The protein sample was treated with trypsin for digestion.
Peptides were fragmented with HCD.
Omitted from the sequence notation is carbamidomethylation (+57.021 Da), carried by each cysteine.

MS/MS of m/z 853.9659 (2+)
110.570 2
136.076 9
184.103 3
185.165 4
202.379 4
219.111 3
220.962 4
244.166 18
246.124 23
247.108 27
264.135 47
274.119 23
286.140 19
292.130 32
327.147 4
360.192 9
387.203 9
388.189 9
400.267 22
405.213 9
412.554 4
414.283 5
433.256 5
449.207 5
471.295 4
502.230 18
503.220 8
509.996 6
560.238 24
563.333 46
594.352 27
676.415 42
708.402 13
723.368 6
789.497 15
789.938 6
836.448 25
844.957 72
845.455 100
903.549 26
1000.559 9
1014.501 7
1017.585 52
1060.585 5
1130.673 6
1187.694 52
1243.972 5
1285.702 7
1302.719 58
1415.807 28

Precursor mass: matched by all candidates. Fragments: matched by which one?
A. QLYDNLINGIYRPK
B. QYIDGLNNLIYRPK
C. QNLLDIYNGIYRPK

It's B: QYIDGLNNLIYRPK.

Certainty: 99%
Assignments:
845.455: prec-NH3++
844.957: prec-H2O++
1302.719: y11
1017.585: y8
1187.694: y10
264.135: a2
563.333: y4
676.415: y5
292.130: b2
1415.807: y12
594.352: y10++
903.549: y7
560.238: b5-NH3
274.119: b2-H2O
400.267: y3
286.140: internal IDG
244.166: y2
502.230: b4-H2O
789.497: y6
708.402: y12++
388.189: b3-NH3
387.203: b3-H2O
136.076: immonium Y
405.213: b3
1000.559: y8-NH3
503.220: b4-NH3
1014.501: b9-NH3
1285.702: y11-NH3
1130.673: y9
789.938: y13++
433.256: internal IYR
449.207: internal YIDG